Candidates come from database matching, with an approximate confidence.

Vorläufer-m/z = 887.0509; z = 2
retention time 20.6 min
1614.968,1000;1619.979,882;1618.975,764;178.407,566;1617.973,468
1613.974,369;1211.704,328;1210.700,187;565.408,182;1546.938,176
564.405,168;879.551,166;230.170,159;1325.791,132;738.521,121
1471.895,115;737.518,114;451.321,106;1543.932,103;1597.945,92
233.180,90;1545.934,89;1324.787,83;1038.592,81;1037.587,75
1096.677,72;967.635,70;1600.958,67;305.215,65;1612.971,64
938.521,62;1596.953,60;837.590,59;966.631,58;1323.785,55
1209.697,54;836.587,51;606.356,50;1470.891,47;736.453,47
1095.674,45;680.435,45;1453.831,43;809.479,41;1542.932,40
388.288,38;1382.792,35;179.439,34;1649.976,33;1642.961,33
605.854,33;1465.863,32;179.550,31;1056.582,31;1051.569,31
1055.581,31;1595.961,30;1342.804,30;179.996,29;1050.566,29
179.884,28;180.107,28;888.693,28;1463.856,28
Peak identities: no assignments
Best hit: unassigned
Observed mass: 1772.087 Da

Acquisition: Organism(s): Homo sapiens. Experimental condition: strain: HCT116; material: cell lysate; extract: soluble fraction after 48-58 °C heat gradient; multiplexed treatments: water control, O-acetyl-ADP-ribose, ADP-ribose, nicotinamide, NAD, AMP (1 mM each). Digested with trypsin. Run on Orbitrap Fusion Lumos, fragmented with HCD.